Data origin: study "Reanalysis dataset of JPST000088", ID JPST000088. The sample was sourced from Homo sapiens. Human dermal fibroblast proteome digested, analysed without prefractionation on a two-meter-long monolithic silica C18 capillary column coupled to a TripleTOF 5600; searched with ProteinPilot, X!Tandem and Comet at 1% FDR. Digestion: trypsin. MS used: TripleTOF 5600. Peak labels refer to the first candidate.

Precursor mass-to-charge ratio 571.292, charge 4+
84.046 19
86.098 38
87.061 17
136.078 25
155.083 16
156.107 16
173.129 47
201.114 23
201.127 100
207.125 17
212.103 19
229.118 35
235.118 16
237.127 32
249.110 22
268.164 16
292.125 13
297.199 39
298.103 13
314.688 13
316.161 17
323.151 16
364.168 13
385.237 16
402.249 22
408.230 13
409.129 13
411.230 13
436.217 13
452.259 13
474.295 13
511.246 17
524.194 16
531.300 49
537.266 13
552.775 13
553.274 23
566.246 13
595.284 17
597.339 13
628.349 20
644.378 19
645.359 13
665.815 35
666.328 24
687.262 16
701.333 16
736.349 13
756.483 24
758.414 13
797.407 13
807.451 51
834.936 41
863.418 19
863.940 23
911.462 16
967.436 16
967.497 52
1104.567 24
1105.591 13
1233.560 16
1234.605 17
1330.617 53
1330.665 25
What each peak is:
201.127  a2
1330.617  y10
807.451  y6
86.098  L/I immonium
229.118  b2
665.815  y10²⁺
136.078  Y immonium
402.249  y3
84.046  E-H2O immonium
863.418  y15²⁺
212.103  GPG internal
644.378  y5
268.164  PGL internal
524.194  PEHC[+57.0215] internal
701.333  y11²⁺
1233.560  y9
552.775  y8²⁺
411.230  b4-H2O
Sequence: DISLQGPGLAPEHC[+57.0215]YIENLR (0.90)
Mods: carbamidomethylation on C14
Formula: C99H156N28O32S
Monoisotopic mass: 2281.1161 Da
Explained intensity: 36%
Backbone bonds with an ion: 9 of 19
Taxon: Homo sapiens
Precursor neutral mass: 2281.139 Da
Residues whose order the peaks leave open: D1-I2, S3-Q5, G6-L9, H13-C14, I16-E17, N18-R20